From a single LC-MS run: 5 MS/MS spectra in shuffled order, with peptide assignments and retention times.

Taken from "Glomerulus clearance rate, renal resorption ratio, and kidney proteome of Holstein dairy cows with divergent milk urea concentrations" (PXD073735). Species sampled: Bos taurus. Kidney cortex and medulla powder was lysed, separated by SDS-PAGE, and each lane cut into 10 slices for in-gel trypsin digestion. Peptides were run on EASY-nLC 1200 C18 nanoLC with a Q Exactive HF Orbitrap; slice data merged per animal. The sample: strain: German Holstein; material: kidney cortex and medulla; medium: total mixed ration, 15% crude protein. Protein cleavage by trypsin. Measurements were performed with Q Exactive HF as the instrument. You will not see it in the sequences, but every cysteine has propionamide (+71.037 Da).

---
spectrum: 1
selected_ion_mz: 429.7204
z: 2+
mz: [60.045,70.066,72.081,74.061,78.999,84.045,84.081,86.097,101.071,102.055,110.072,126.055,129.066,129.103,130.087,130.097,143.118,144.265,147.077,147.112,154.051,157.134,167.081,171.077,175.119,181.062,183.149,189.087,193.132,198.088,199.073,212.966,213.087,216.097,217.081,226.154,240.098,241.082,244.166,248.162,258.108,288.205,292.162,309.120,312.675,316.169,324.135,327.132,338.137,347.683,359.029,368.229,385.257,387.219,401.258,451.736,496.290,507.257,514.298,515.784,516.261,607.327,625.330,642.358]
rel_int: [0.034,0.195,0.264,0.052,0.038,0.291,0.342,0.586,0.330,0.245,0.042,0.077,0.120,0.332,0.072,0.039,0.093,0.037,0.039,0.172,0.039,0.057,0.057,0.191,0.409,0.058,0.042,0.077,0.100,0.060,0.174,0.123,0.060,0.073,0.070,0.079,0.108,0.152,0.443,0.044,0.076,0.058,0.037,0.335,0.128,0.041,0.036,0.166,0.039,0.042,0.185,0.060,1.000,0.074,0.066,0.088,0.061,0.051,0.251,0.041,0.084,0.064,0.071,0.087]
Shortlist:
1) ESQEPLR | high, 99%
Annotation:
385.26,y3
86.10,imm L/I
175.12,y1
101.07,imm Q
84.05,imm E-H2O
514.30,y4
102.06,a1
70.07,imm P
199.07,b2-H2O
327.13,b3-H2O
312.68,y5-H2O^2
240.10,internal QE-H2O
642.36,y5
189.09,a2
258.11,internal QE
216.10,internal SQ
625.33,y5-NH3
217.08,b2
496.29,y4-H2O
198.09,internal SQ-H2O
368.23,y3-NH3
288.21,y2
60.05,imm S
RT (min): 15.1

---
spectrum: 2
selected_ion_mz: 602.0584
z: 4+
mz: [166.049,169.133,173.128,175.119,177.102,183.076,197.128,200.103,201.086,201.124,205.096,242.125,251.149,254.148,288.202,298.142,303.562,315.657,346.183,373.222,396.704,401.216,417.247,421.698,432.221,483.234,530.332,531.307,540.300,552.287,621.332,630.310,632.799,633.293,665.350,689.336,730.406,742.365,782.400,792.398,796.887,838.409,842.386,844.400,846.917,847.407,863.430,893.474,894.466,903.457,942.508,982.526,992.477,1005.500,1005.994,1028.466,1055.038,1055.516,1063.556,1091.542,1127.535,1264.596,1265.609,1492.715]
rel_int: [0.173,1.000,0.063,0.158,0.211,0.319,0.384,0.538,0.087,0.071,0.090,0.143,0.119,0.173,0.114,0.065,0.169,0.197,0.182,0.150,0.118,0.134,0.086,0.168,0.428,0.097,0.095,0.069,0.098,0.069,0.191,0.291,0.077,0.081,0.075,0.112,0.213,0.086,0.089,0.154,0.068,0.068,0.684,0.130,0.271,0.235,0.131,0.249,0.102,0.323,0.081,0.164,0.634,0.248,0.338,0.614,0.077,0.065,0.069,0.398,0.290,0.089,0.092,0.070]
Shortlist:
1) AQPVGFLTVDLHVWPDFHGNR | high, 99%
Annotation:
169.13,internal PV-CO
842.39,y7
1028.47,y8
200.10,b2
197.13,internal PV
1005.99,y17^2 M+1
903.46,y15^2
183.08,b2-NH3
630.31,y5
1127.54,y9
846.92,y14^2
1005.50,y17^2
177.10,internal GF-CO
315.66,y5^2
346.18,y3
254.15,internal PVG
421.70,y7^2
175.12,y1
242.13,y4^2
401.22,internal PVGF
251.15,internal LH
689.34,y11^2
1265.61,y10 M+1
205.10,internal GF
1264.60,y10
417.25,internal VGFL
632.80,y10^2
1055.04,y18^2
201.12,internal TV
1492.72,y12
552.29,y19^4
838.41,y14-NH3^2
173.13,internal TV-CO
RT (min): 84.5

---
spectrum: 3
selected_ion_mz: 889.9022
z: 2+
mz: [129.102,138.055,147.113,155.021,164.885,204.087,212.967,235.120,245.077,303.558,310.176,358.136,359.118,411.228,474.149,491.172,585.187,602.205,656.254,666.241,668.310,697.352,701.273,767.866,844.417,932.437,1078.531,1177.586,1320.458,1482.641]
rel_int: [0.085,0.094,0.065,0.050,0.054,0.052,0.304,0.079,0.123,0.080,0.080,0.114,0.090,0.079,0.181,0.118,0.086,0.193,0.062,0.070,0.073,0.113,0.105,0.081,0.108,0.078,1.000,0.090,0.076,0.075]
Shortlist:
1) DENDQVPHFSQATYK | high, 99%
Annotation:
1078.53,y9
602.21,b5
474.15,b4
245.08,b2
358.14,internal NDQ
697.35,y6
844.42,y7
701.27,b6
359.12,b3
1177.59,y10
585.19,b5-NH3
129.10,y1-H2O
767.87,y13^2
310.18,y2
235.12,internal PH
411.23,y3
668.31,internal PHFSQA
147.11,y1
RT (min): 42.4

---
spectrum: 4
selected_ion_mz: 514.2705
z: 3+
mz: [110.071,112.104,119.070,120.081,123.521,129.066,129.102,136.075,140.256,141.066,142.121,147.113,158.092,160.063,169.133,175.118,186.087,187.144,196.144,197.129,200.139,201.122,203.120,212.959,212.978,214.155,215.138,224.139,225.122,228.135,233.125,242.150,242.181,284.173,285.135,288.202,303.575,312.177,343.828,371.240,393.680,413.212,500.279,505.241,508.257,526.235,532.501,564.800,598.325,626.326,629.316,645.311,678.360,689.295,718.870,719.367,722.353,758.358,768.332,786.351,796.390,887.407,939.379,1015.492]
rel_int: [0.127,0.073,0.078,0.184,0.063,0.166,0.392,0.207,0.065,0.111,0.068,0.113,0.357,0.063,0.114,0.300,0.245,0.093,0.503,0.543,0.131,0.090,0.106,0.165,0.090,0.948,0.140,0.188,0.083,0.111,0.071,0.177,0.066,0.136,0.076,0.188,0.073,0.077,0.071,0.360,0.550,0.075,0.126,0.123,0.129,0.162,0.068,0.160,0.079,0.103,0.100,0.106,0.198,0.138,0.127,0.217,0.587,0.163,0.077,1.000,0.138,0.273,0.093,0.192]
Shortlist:
1) NANILKEEEEPVR | high, 99%
Annotation:
371.24,y3
158.09,a2
175.12,y1
887.41,y7
186.09,b2
678.36,y11^2
1015.49,y8
758.36,y6
564.80,y9^2
508.26,y8^2
500.28,y4
629.32,y5
413.21,b4
RT (min): 36.4

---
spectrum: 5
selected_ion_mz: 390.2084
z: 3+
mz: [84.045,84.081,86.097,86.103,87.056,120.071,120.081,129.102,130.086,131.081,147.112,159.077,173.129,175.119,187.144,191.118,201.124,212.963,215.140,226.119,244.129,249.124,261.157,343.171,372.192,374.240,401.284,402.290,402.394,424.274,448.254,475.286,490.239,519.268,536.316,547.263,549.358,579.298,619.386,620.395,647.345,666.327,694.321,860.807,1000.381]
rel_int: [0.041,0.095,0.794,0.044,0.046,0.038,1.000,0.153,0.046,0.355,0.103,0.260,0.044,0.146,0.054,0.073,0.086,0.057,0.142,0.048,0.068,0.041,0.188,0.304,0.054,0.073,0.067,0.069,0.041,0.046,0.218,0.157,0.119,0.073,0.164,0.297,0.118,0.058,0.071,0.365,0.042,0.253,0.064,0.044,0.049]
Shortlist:
1) RADFGFTINK | high, 99%
Annotation:
120.08,imm F
86.10,imm L/I
131.08,y2^2
343.17,b3
547.26,b5
261.16,y2
475.29,y4
129.10,y1-H2O
215.14,internal TI
490.24,b4
147.11,y1
84.08,imm K-NH3
519.27,a5
374.24,y3
244.13,y2-NH3
694.32,b6
187.14,internal TI-CO
87.06,imm N
130.09,y1-NH3
249.12,internal FT
RT (min): 48.5